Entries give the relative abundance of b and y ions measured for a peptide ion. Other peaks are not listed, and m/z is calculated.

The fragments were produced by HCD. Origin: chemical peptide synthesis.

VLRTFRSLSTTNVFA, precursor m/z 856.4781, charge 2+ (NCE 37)
213.160 = 120 b2; 237.123 = 360 y2; 336.192 = 18 y3
369.261 = 160 b3; 430.759 = 40 b7 2+; 487.301 = 37 b8 2+
530.817 = 46 b9 2+; 581.341 = 24 b10 2+; 617.377 = 41 b5
631.864 = 120 b11 2+; 688.886 = 1000 b12 2+; 738.420 = 193 b13 2+
750.402 = 61 y13 2+; 773.478 = 24 b6; 806.944 = 37 y14 2+
811.954 = 211 b14 2+; 1095.579 = 24 y10; 1242.648 = 44 y11
1343.695 = 107 y12; 1376.765 = 46 b12

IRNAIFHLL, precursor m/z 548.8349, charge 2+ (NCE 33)
132.102 = 17 y1; 228.140 = 4 b4 2+; 245.186 = 79 y2
270.192 = 13 b2; 284.682 = 8 b5 2+; 358.216 = 12 b6 2+
382.245 = 61 y3; 384.235 = 6 b3; 426.746 = 637 b7 2+
455.272 = 36 b4; 483.288 = 129 b8 2+; 492.293 = 93 y8 2+
529.313 = 22 y4; 568.357 = 185 b5; 715.425 = 1000 b6
827.477 = 10 y7; 852.484 = 232 b7; 983.578 = 7 y8

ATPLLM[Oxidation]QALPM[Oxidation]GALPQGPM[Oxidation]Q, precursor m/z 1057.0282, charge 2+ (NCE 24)
147.076 = 6 y1; 270.145 = 3 b3; 294.112 = 18 y2
383.229 = 15 b4; 391.165 = 148 y3; 448.186 = 228 y4
496.313 = 24 b5; 576.245 = 19 y5; 643.348 = 27 b6
673.297 = 1000 y6; 771.407 = 34 b7; 786.381 = 104 y7
842.444 = 103 b8; 857.419 = 5 y8; 914.440 = 23 y9
955.528 = 349 b9; 1052.581 = 4 b10; 1061.475 = 4 y10
1158.528 = 376 y11; 1199.616 = 10 b11; 1256.638 = 7 b12
1271.612 = 30 y12; 1327.675 = 28 b13; 1342.649 = 6 y13
1440.759 = 95 b14; 1470.708 = 13 y14; 1665.870 = 8 b16
1722.892 = 5 b17

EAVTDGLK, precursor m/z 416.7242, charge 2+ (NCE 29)
147.113 = 114 y1; 201.087 = 69 b2; 260.197 = 29 y2
267.150 = 17 y5 2+; 300.155 = 4 b3; 316.684 = 84 y6 2+
317.218 = 262 y3; 352.203 = 3 y7 2+; 432.245 = 260 y4
533.293 = 1000 y5; 632.361 = 311 y6; 703.398 = 45 y7

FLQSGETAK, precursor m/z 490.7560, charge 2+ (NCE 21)
147.113 = 63 y1; 261.160 = 620 b2; 319.198 = 32 y3
360.680 = 243 y7 2+; 389.218 = 188 b3; 417.222 = 110 y8 2+
448.240 = 21 y4; 476.250 = 35 b4; 505.262 = 115 y5
592.294 = 540 y6; 720.352 = 1000 y7; 833.436 = 74 y8

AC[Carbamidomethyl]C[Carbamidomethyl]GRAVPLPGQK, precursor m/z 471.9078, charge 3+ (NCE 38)
147.113 = 238 y1; 215.126 = 38 y4 2+; 232.075 = 94 b2
275.171 = 88 y2; 303.118 = 67 b5 2+; 332.193 = 178 y3
388.171 = 11 b7 2+; 429.246 = 1000 y4; 542.330 = 69 y5
591.824 = 53 y11 2+; 605.228 = 181 b5; 634.305 = 32 b12 2+
639.382 = 230 y6; 671.840 = 14 y12 2+; 676.265 = 225 b6
775.334 = 134 b7

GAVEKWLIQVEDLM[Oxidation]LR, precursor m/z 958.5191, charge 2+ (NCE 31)
175.119 = 202 y1; 228.134 = 603 b3; 288.203 = 94 y2
357.177 = 561 b4; 435.238 = 53 y3; 485.272 = 281 b5
548.323 = 371 y4; 663.349 = 198 y5; 671.351 = 915 b6
780.434 = 304 y12 2+; 784.435 = 726 b7; 792.392 = 329 y6
844.956 = 65 y13 2+; 891.460 = 491 y7; 897.519 = 443 b8
1019.519 = 923 y8; 1025.578 = 91 b9; 1124.646 = 66 b10
1132.603 = 1000 y9; 1245.687 = 892 y10; 1253.689 = 22 b11
1431.766 = 769 y11; 1559.861 = 92 y12

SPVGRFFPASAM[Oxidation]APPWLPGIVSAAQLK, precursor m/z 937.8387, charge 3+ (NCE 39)
147.113 = 256 y1; 185.092 = 168 b2; 260.197 = 299 y2
341.182 = 50 b4; 388.255 = 194 y3; 396.214 = 68 b7 2+
444.740 = 74 b8 2+; 459.293 = 352 y4; 480.259 = 186 b9 2+
492.298 = 79 y10 2+; 497.283 = 257 b5; 523.775 = 149 b10 2+
530.330 = 158 y5; 559.293 = 144 b11 2+; 617.362 = 543 y6
632.811 = 78 b12 2+; 644.352 = 127 b6; 716.430 = 246 y7
738.932 = 146 y14 2+; 791.420 = 514 b7; 886.536 = 137 y9
959.510 = 159 b9; 983.588 = 1000 y10; 1046.542 = 134 b10
1048.543 = 39 b20 2+; 1096.672 = 109 y11; 1117.579 = 214 b11
1264.614 = 71 b12; 1282.752 = 55 y12; 1335.651 = 145 b13
1379.805 = 97 y13; 1476.857 = 115 y14